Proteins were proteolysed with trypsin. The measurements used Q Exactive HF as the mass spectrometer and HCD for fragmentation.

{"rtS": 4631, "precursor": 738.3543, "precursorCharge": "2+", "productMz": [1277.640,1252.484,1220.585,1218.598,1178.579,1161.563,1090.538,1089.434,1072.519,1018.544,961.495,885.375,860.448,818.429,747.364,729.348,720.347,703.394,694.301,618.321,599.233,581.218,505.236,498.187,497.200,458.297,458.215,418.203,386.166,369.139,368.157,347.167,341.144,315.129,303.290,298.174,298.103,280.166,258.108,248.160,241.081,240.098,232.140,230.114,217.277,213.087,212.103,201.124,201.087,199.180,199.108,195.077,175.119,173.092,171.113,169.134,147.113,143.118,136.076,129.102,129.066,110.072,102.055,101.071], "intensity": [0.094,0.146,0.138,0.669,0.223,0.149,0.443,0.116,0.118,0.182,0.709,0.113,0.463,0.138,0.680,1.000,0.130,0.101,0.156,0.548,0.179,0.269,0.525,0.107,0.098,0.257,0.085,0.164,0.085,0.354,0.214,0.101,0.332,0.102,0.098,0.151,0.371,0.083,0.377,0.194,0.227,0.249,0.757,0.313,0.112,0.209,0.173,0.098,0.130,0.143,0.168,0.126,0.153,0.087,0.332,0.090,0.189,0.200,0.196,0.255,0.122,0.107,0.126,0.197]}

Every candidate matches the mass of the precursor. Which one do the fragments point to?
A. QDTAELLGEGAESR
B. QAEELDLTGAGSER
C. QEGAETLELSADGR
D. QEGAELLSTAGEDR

QEGAETLELSADGR, labeled C.

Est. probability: 0.99
Peak annotations: y1 at 175.119, y2 at 232.140, y3 at 347.167, y4 at 418.203, y5 at 505.236, y6 at 618.321, y7 at 747.364, y8 at 860.448, y9 at 961.495, y10 at 1090.538, y12 at 1218.598, b2 at 258.108, b3 at 315.129, b4 at 386.166, b7 at 729.348, y10-H2O at 1072.519, b2-H2O at 240.098, b2-NH3 at 241.081, b3-NH3 at 298.103, b4-H2O at 368.157, b4-NH3 at 369.139, b5-H2O at 497.200, b5-NH3 at 498.187, b6-NH3 at 599.233, a1 at 101.071, a2 at 230.114, internal GA at 129.066, internal AE-CO at 173.092, internal AE at 201.087, internal LS at 201.124, Imm-E at 102.055